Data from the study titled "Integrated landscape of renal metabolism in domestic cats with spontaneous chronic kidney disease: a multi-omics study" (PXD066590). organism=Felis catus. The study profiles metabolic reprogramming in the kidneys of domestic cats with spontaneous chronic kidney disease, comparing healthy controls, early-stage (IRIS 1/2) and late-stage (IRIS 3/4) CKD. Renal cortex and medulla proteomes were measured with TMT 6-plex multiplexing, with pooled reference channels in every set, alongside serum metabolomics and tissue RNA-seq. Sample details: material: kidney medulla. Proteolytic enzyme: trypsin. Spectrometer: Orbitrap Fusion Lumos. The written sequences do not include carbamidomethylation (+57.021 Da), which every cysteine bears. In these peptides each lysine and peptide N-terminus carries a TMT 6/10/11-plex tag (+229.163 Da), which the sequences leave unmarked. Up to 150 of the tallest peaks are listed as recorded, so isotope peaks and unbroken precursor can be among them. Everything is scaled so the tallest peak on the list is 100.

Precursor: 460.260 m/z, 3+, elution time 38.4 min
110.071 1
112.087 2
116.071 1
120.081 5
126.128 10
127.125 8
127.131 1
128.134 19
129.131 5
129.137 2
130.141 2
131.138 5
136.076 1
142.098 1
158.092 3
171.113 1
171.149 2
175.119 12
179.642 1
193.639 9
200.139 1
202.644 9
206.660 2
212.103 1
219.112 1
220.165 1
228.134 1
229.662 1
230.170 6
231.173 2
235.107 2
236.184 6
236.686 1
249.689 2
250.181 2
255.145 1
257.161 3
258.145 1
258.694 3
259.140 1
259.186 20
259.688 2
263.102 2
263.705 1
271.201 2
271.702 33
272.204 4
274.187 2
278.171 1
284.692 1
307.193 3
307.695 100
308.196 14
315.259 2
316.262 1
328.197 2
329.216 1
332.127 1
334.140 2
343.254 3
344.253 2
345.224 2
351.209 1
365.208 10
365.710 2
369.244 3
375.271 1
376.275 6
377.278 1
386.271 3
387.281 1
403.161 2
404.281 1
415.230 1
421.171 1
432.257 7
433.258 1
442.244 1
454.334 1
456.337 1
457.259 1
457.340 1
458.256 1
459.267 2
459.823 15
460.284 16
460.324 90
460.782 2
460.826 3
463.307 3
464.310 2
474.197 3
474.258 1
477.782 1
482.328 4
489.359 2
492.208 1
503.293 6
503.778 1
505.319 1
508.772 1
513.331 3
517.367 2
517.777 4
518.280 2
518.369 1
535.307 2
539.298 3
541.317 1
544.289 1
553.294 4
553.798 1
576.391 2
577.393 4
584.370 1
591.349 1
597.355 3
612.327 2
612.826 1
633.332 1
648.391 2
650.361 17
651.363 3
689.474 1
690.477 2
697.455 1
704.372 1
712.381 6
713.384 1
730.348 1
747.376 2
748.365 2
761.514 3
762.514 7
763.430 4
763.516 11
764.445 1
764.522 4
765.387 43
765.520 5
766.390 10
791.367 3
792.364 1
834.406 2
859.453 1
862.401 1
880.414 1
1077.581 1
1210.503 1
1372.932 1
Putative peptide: RLN[+0.9840]DFASAVR (near certain)
Modified residues: deamidation on N3; Monoisotopic mass: 1377.7568 Da; Cleavages seen: 9 of 9; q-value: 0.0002
Peak annotations:
- 112.087: imm. R-NH3
- 120.081: imm. F
- 126.128: reporter
- 127.125: reporter
- 127.131: reporter
- 128.134: reporter
- 129.131: reporter
- 129.137: reporter
- 130.141: reporter
- 131.138: reporter
- 158.092: y1-NH3
- 171.113: internal AV
- 175.119: y1
- 193.639: b1++
- 219.112: internal FA
- 230.170: whole tag
- 231.173: whole tag 13C
- 235.107: internal DF-CO
- 250.181: b2++
- 257.161: y2-NH3
- 258.145: internal SAV
- 263.102: internal DF
- 274.187: y2
- 307.695: b3++
- 308.196: b3++ 13C
- 328.197: y3-NH3
- 334.140: internal DFA
- 345.224: y3
- 365.208: b4++
- 365.710: b4++ 13C
- 386.271: b1
- 415.230: y4-NH3
- 421.171: internal DFAS
- 432.257: y4
- 433.258: y4 13C
- 474.258: b6++
- 482.328: b2-NH3
- 503.293: y5
- 508.772: b7-H2O++
- 517.777: b7++
- 518.280: b7++ 13C
- 544.289: b8-H2O++
- 553.294: b8++
- 553.798: b8++ 13C
- 597.355: b3-NH3
- 633.332: y6-NH3
- 650.361: y6
- 651.363: y6 13C
- 712.381: b4-NH3
- 713.384: b4-NH3 13C
- 747.376: y7-H2O
- 748.365: y7-NH3
- 765.387: y7
- 766.390: y7 13C
- 859.453: b5-NH3
- 862.401: y8-H2O
- 880.414: y8